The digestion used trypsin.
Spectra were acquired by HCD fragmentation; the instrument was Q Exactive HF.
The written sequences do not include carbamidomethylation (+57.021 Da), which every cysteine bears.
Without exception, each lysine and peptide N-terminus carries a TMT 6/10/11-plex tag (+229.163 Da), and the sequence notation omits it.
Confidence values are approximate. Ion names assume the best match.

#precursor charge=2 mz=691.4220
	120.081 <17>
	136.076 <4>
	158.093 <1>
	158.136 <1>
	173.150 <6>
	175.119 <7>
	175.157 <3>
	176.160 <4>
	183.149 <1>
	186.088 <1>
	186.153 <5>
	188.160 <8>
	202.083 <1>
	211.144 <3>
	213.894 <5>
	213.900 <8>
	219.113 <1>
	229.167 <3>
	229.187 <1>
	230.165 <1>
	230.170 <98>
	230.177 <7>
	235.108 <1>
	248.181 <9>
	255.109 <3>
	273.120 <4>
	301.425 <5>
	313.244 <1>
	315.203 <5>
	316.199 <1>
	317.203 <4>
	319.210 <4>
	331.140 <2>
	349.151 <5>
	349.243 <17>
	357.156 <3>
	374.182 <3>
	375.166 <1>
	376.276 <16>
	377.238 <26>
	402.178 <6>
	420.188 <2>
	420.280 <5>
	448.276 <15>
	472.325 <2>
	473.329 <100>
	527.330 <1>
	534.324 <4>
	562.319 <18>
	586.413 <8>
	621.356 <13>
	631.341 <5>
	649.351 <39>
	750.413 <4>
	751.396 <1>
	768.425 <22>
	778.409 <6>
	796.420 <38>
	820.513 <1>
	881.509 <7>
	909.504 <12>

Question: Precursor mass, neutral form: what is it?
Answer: (m/z − 1.00728) × 2 = 1380.829 Da.

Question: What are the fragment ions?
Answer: 120.081 [imm F] | 158.093 [int. AN-CO] | 183.149 [int. IP-CO] | 186.088 [int. AN] | 202.083 [int. NS] | 211.144 [int. IP] | 230.170 [whole tag] | 235.108 [int. SF] | 255.109 [int. ANS-H2O] | 273.120 [int. ANS] | 331.140 [int. NSF-H2O] | 349.151 [int. NSF] | 349.243 [a1] | 376.276 [y1] | 377.238 [b1] | 420.188 [int. ANSF] | 420.280 [a2] | 448.276 [b2] | 473.329 [y2] | 534.324 [a3] | 562.319 [b3] | 586.413 [y3] | 621.356 [a4] | 631.341 [b4-H2O] | 649.351 [b4] | 768.425 [a5] | 778.409 [b5-H2O] | 796.420 [b5] | 820.513 [y5] | 881.509 [a6] | 909.504 [b6]

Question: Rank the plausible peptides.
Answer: FANSFIPK
How sure: high

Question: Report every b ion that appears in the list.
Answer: b1, b2, b3, b4, b5 and b6.

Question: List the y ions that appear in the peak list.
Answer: y1, y2, y3 and y5.